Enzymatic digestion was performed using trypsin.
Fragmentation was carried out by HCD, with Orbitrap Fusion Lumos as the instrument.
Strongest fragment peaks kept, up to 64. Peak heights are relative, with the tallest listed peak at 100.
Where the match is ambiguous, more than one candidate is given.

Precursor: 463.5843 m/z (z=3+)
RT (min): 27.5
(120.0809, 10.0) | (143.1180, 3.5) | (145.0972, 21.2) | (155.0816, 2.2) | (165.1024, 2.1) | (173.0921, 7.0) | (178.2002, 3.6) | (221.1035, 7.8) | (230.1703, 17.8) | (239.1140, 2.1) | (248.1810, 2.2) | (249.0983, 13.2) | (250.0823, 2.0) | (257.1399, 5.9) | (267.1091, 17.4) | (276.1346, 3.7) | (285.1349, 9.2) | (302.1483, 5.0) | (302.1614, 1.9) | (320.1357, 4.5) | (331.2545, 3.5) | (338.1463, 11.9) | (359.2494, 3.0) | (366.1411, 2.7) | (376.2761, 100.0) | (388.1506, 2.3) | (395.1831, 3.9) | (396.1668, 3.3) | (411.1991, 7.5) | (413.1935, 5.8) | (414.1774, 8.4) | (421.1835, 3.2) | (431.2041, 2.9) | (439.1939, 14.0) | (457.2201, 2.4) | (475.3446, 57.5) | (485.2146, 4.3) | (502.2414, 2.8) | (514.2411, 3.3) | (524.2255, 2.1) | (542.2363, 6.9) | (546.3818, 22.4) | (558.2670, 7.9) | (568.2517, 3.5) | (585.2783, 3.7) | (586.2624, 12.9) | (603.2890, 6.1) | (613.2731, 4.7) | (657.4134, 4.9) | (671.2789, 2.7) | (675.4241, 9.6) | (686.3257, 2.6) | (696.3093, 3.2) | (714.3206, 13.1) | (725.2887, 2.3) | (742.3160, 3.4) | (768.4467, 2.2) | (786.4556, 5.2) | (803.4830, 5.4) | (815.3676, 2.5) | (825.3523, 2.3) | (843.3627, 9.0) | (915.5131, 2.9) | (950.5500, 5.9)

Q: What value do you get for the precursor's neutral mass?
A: Evaluating 3 × (m/z − 1.00728) gives 1387.731 Da.

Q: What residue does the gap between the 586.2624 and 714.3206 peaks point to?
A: The separation is 128.0582, consistent with glutamine (Q) at residue mass 128.0586.

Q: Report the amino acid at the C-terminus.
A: That is lysine (K).

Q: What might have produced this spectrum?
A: TAEHFQEAVK[+229.1629] (0.99)

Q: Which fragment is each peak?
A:
* 376.2761 = y1
* 475.3446 = y2
* 546.3818 = y3
* 675.4241 = y4
* 803.4830 = y5
* 950.5500 = y6
* 173.0921 = b2
* 439.1939 = b4
* 586.2624 = b5
* 714.3206 = b6
* 843.3627 = b7
* 359.2494 = y1-17
* 657.4134 = y4-18
* 786.4556 = y5-17
* 155.0816 = b2-18
* 421.1835 = b4-18
* 568.2517 = b5-18
* 696.3093 = b6-18
* 825.3523 = b7-18
* 145.0972 = a2
* 411.1991 = a4
* 558.2670 = a5
* 686.3257 = a6
* 815.3676 = a7
* 239.1140 = int. EH-28
* 249.0983 = int. EH-18
* 257.1399 = int. HF-28
* 267.1091 = int. EH
* 276.1346 = int. FQ
* 285.1349 = int. HF
* 320.1357 = int. AEH-18
* 338.1463 = int. AEH
* 396.1668 = int. EHF-18
* 413.1935 = int. HFQ
* 414.1774 = int. EHF
* 485.2146 = int. AEHF
* 542.2363 = int. EHFQ
* 120.0809 = immonium F
* 230.1703 = cleaved tag